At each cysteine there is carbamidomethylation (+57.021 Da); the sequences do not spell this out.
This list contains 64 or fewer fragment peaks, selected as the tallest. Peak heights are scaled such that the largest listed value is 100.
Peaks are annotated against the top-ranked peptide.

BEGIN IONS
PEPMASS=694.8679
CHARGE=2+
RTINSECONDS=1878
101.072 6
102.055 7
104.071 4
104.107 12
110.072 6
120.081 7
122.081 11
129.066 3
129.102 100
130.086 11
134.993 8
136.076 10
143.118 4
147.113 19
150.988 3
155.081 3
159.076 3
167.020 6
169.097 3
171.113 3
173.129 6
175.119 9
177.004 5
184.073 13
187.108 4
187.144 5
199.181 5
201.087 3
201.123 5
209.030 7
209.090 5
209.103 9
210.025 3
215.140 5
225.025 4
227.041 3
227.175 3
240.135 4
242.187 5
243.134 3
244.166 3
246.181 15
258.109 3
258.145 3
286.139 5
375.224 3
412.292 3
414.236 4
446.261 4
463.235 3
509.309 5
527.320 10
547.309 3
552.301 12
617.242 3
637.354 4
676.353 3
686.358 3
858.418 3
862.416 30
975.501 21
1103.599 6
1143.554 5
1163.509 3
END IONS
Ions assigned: 147.113: y1 +K | 246.181: y2 +V | 375.224: y3 +E | 446.261: y4 +A | 547.309: y5 +T | 676.353: y6 +E | 862.416: y8 +GE | 975.501: y9 +I | 1103.599: y10 +K | 552.301: y10++ | 637.354: y12++ +GL | 286.139: b3 +DGL | 414.236: b4 +K | 527.320: b5 +I | 1143.554: b11 | 129.102: y1-H2O | 130.086: y1-NH3 | 509.309: b5-H2O | 463.235: b9-H2O++ | 258.145: a3 | 686.358: precursor-NH3++ | 412.292: internal GLKI | 102.055: E immonium
Matches:
1) DGLKIGEETAEVK (confident, 99%)
PTMs: none
Chemical formula: C59H101N15O23
Error: +1.3 ppm
Backbone bonds with an ion: 10 of 12
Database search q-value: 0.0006
Stretches of unproven order: G2-L3, G6-E7

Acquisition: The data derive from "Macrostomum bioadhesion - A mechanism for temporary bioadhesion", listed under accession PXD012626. Sample species: Macrostomum lignano. Sample details: strain: DV1. The peptides come from proteins digested with trypsin. Fragmentation: HCD; instrument: Q Exactive.